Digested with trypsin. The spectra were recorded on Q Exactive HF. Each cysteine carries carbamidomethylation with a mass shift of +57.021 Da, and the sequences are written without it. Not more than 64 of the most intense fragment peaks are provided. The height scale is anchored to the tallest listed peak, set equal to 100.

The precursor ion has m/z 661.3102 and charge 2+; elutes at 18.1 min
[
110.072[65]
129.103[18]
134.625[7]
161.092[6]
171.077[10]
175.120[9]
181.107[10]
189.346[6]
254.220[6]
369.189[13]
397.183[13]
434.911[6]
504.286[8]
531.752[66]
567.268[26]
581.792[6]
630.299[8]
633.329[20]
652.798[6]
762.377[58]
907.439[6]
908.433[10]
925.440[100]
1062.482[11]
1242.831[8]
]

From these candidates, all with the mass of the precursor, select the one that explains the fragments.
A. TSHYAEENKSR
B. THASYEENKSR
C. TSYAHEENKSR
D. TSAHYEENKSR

The answer is D, TSAHYEENKSR. b and y ions with a match: 5 for A, 6 for B, 5 for C and 9 for D.

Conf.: near certain
Interpreted peaks:
- y7+, 925.440
- y8++, 531.752
- immonium H, 110.072
- y6+, 762.377
- y9++, 567.268
- y5+, 633.329
- a4+, 369.189
- b4+, 397.183
- y8+, 1062.482
- b2-H2O+, 171.077
- y1+, 175.120
- y4+, 504.286
- y7-H2O+, 907.439
- a2+, 161.092
- precursor-NH3++, 652.798